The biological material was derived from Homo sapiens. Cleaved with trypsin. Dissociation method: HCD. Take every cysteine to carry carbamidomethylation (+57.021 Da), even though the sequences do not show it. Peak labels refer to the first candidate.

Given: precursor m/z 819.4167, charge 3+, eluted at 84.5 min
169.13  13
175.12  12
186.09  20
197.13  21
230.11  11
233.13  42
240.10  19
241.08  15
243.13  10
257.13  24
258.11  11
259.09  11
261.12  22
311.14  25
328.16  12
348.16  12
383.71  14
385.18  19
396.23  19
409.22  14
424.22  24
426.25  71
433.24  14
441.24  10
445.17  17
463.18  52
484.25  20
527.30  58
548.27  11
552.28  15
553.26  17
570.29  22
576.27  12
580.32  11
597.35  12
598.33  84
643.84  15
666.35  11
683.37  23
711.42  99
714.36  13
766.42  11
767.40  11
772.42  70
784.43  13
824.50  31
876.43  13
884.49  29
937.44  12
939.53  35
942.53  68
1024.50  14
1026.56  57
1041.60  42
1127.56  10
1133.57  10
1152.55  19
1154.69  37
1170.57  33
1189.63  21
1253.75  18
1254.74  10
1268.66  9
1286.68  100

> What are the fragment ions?
175.12 = y_1 +R | 426.25 = y_4 +PGP | 527.30 = y_5 +T | 598.33 = y_6 +A | 711.42 = y_7 +I | 824.50 = y_8 +I | 939.53 = y_9 +D | 1026.56 = y_10 +S | 1189.63 = y_11 +Y | 1286.68 = y_12 +P | 643.84 = y_12++ | 257.13 = b_2 +QQ | 328.16 = b_3 +A | 441.24 = b_4 +I | 570.29 = b_5 +E | 683.37 = b_6 +L | 784.43 = b_7 +T | 1170.57 = b_10 +QEE | 409.22 = y_4-NH3 | 580.32 = y_6-H2O | 1268.66 = y_12-H2O | 240.10 = b_2-NH3 | 311.14 = b_3-NH3 | 424.22 = b_4-NH3 | 552.28 = b_5-H2O | 553.26 = b_5-NH3 | 666.35 = b_6-NH3 | 766.42 = b_7-H2O | 1024.50 = b_9-NH3 | 1152.55 = b_10-H2O | 230.11 = int. TQ | 233.13 = int. PY-CO | 241.08 = int. EE-H2O | 243.13 = int. IE | 258.11 = int. QE | 259.09 = int. EE | 261.12 = int. PY | 348.16 = int. PYS | 463.18 = int. PYSD | 576.27 = int. PYSDI

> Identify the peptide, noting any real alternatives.
QQAIELTQEEPYSDIIATPGPR
Assignment confidence: confident
Next best: none close

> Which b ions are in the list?
b2, b3, b4, b5, b6, b7 and b10.